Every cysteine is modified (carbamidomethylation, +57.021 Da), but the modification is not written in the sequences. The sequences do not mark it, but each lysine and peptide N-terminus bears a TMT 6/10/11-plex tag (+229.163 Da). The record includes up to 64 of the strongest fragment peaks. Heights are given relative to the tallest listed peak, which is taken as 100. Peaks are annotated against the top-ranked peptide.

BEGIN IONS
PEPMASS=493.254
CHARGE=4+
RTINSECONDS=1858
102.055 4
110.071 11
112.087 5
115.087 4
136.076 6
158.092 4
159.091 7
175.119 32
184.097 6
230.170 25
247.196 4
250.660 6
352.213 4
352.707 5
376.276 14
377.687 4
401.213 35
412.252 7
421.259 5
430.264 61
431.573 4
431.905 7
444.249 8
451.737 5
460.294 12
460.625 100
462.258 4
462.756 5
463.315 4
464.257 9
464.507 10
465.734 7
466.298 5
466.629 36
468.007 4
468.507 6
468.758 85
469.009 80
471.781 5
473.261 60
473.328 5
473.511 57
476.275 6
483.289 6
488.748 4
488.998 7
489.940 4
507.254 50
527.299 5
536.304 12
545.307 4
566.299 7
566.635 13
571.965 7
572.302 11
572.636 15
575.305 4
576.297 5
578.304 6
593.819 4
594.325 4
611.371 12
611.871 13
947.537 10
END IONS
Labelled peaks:
y1+	175.119
y5++	430.264
b2++	250.660
b4++	401.213
b5++	465.734
y1-NH3+	158.092
y5-H2O++	421.259
y6-H3PO4++	471.781
y7-H3PO4++	536.304
y8-H3PO4++	593.819
b2-NH3+	483.289
b6-H3PO4++	507.254
precursor-H3PO4++++	468.758
precursor-H2O++++	488.748
precursor-NH3++++	488.998
imm E	102.055
imm R-NH3	112.087
imm W	159.091
whole tag	230.170
precursor-H3PO4++++ iso1	469.009
y8-H3PO4++ iso1	594.325
Best hit: NRWDET[Phospho]PKTER - 99%
Modifications: phosphorylation on T6 | Calculated monoisotopic mass: 1968.9824 Da | Cleavages seen: 5 of 10 | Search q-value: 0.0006 | From protein: Splicing factor 3B subunit 1 (Sf3b1, Q99NB9) | Protein positions: 291-301 | Organism: Mus musculus | Neutral mass: 1968.987 Da

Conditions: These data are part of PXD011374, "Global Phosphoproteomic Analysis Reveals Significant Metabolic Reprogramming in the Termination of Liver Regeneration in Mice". The sample material stems from Mus musculus. Conditions of this sample: material: liver; extract: phosphopeptides (IMAC enrichment). The protease here was trypsin. Spectra were recorded on Q Exactive Plus using HCD fragmentation.